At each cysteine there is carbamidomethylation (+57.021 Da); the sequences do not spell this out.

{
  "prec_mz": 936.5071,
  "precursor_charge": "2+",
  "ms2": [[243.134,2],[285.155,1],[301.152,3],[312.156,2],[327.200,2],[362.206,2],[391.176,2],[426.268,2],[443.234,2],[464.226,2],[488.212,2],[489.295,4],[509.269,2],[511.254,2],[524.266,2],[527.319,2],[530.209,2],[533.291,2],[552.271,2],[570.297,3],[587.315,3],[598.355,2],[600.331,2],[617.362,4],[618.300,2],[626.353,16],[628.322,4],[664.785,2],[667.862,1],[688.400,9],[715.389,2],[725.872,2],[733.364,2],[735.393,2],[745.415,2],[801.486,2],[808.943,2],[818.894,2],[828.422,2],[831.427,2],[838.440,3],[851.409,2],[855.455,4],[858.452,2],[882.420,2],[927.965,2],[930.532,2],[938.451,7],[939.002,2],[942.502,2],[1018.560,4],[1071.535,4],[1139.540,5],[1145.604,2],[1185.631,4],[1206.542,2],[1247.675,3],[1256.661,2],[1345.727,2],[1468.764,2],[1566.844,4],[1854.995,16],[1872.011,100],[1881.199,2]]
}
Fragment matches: precursor+ at 1872.011, b6+ at 626.353, y5+ at 688.400, b8+ at 855.455, y3+ at 489.295, y4+ at 617.362, b10+ at 1071.535, b8-NH3+ at 838.440, b9+ at 942.502, y7+ at 930.532, y11+ at 1345.727, y6+ at 801.486, b3+ at 327.200, a6+ at 598.355, y9+ at 1145.604, int IAQK(+86.04) at 527.319, b5-H2O+ at 509.269, y4-NH3+ at 600.331, int NVA at 285.155
Putative IDs: {"LNVAEVTQSEIAQK(+86.04)QK": "75%", "LNVAEVTQSEIAQKQK(+86.04)": "15%"}

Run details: The sample was sourced from Mus musculus. Sample conditions: material: kidney. Peptides were generated by digestion with trypsin. The instrument used was timsTOF Pro. Peaks come from MaxQuant's processed lists, in which most multiply charged fragments are given as 1+.